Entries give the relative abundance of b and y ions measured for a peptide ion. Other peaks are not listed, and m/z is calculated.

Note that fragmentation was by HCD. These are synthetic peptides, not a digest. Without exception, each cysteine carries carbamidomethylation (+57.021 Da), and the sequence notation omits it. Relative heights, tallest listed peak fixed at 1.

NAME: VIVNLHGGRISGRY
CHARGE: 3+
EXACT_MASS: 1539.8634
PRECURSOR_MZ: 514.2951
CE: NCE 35
213.160;0.20 [b2] 312.228;0.01 [b3] 433.236;0.09 [y8++] 482.236;0.01 [y4] 501.765;0.19 [y9++]
558.307;0.13 [y10++] 595.320;0.02 [y5] 615.329;0.46 [y11++] 664.863;1.00 [y12++] 721.405;0.14 [y13++]

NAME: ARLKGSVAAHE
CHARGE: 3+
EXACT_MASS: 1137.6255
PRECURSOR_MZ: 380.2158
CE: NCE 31
148.060;0.55 [y1] 214.100;0.05 [y4++] 228.146;0.43 [b2] 263.635;0.08 [y5++] 263.677;0.25 [b5++]
285.119;0.96 [y2] 307.193;0.19 [b6++] 341.230;0.20 [b3] 356.156;0.34 [y3] 392.245;0.08 [b8++]
427.194;1.00 [y4] 427.764;0.09 [b9++] 469.325;0.44 [b4] 496.293;0.11 [b10++] 526.262;0.21 [y5]
526.346;0.13 [b5] 613.294;0.07 [y6] 613.378;0.10 [b6] 670.315;0.17 [y7] 854.521;0.09 [b9]

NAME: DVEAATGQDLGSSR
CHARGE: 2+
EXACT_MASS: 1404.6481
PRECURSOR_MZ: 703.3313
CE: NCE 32
175.119;0.06 [y1] 215.103;0.62 [b2] 262.151;0.07 [y2] 344.145;0.51 [b3] 349.183;0.07 [y3]
406.204;0.25 [y4] 415.182;0.33 [b4] 460.725;0.04 [y9++] 486.219;0.11 [b5] 496.244;0.01 [y10++]
519.289;0.33 [y5] 587.267;0.07 [b6] 634.315;0.23 [y6] 644.289;0.01 [b7] 762.374;0.16 [y7]
819.396;0.81 [y8] 920.443;1.00 [y9] 991.480;0.70 [y10] 1062.517;0.45 [y11] 1191.560;0.20 [y12]

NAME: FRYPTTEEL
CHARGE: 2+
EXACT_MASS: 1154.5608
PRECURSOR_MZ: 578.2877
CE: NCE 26
132.102;0.33 [y1] 261.145;0.12 [y2] 304.177;0.13 [b2] 383.698;0.02 [b6++] 390.187;0.02 [y3]
448.219;0.14 [b7++] 467.240;0.10 [b3] 491.235;0.03 [y4] 512.740;0.22 [b8++] 564.293;0.02 [b4]
665.341;0.25 [b5] 689.335;0.05 [y6] 766.388;0.33 [b6] 852.399;0.08 [y7] 895.431;1.00 [b7]
1008.500;0.01 [y8] 1024.473;0.69 [b8]